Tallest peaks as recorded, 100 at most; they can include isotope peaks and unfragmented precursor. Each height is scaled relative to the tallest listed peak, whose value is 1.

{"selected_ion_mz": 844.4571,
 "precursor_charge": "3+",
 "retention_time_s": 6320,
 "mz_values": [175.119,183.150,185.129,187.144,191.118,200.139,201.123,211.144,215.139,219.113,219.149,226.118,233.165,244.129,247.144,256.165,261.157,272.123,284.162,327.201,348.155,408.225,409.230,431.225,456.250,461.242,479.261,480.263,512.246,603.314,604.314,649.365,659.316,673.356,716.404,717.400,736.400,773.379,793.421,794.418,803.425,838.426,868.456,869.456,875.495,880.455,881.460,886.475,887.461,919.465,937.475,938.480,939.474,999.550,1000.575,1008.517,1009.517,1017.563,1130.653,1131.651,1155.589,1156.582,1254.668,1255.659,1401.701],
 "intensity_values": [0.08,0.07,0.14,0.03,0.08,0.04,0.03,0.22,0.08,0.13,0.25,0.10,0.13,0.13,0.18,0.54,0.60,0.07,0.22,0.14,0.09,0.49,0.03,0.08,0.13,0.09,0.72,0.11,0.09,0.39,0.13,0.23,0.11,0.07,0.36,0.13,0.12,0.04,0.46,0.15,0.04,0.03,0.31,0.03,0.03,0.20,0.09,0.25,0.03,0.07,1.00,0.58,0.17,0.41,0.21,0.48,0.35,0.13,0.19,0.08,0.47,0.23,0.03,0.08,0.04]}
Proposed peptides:
  AALAEFISTLIFVFAGSGSGIAFNK, 0.99
Mods: none
Molecular formula: C120H183N27O33
Theoretical neutral mass: 2530.3472 Da
Mass error: +0.9 ppm
Cleavages seen: 19 of 24
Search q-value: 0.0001
From protein: Aquaporin TIP1-2 (TIP1-2, Q41963)
Protein positions: 23-47
Stretches of unproven order: A1-L3, T9-L10, G20-I21, N24-K25
Fragment ions:
m/z 261.157: y(2)
m/z 408.225: y(3)
m/z 479.261: y(4)
m/z 649.365: y(6)
m/z 736.400: y(7)
m/z 793.421: y(8)
m/z 880.455: y(9)
m/z 937.475: y(10)
m/z 1008.517: y(11)
m/z 1155.589: y(12)
m/z 1254.668: y(13)
m/z 1401.701: y(14)
m/z 256.165: b(3)
m/z 327.201: b(4)
m/z 456.250: b(5)
m/z 603.314: b(6)
m/z 716.404: b(7)
m/z 803.425: b(8)
m/z 1017.563: b(10)
m/z 1130.653: b(11)
m/z 244.129: y(2)-17
m/z 919.465: y(10)-18
m/z 886.475: b(9)-18
m/z 999.550: b(10)-18
m/z 185.129: AL internal
m/z 187.144: TL-28 internal
m/z 191.118: FA-28 internal
m/z 201.123: IS internal
m/z 215.139: TL internal
m/z 219.113: FA internal
m/z 219.149: FV-28 internal
m/z 247.144: FV internal
m/z 348.155: AEF internal
m/z 461.242: LAEF internal
m/z 409.230: y(3) iso1
m/z 480.263: y(4) iso1
m/z 604.314: b(6) iso1
m/z 717.400: b(7) iso1
m/z 794.418: y(8) iso1
m/z 881.460: y(9) iso1
m/z 938.480: y(10) iso1
m/z 1009.517: y(11) iso1
m/z 1131.651: b(11) iso1
m/z 1156.582: y(12) iso1

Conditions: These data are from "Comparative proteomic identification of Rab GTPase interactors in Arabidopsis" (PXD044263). Species sampled: Arabidopsis thaliana. Liquid-grown seedling roots treated with NAA; DTSSP crosslinking, microsome solubilisation in CHAPS, anti-GFP magnetic bead co-IP; short SDS-PAGE, in-gel trypsin digestion; C18 nanoLC 60 min gradient, Q Exactive HF, top-12 HCD. Proteins were cut into peptides with trypsin.